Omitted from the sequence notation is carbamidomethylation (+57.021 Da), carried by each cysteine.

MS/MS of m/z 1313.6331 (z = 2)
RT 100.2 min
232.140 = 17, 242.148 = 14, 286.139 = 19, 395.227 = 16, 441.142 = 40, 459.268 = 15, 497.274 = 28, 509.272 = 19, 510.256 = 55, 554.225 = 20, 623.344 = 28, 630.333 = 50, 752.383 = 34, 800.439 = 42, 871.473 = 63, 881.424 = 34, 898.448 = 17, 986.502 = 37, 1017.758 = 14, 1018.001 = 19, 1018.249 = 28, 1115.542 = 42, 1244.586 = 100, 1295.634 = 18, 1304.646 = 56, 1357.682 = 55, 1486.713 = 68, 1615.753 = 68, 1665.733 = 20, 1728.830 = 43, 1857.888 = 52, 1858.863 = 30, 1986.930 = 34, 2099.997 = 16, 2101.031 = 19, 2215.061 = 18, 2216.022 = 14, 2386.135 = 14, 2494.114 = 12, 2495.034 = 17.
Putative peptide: QLGLDLEELEEIEEDAGLGNGGLGR (0.45); QLGLDIEELEEIEEDAGLGNGGLGR (0.45)
Neutral mass: 2625.252 Da
Assignments, assuming the first: y2 = 232.140, b2 = 242.148, internal GLD = 286.139, b4-NH3 = 395.227, y5 = 459.268, b5-H2O = 509.272, b5-NH3 = 510.256, b6-NH3 = 623.344, y7 = 630.333, b7-NH3 = 752.383, y9 = 800.439, y10 = 871.473, b8-NH3 = 881.424, b8 = 898.448, y11 = 986.502, y12 = 1115.542, y13 = 1244.586, p-H2O++ = 1304.646, y14 = 1357.682, y15 = 1486.713, y16 = 1615.753, y17 = 1728.830, y18 = 1857.888, y19 = 1986.930, y20 = 2099.997, y21 = 2215.061

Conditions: Sample: Homo sapiens. Recorded for this sample: material: lung tissue; clinical group: lung adenocarcinoma tumor; method: nanoLC-MS/MS, Q Exactive Plus, data-dependent, label-free. Dissociation method: HCD.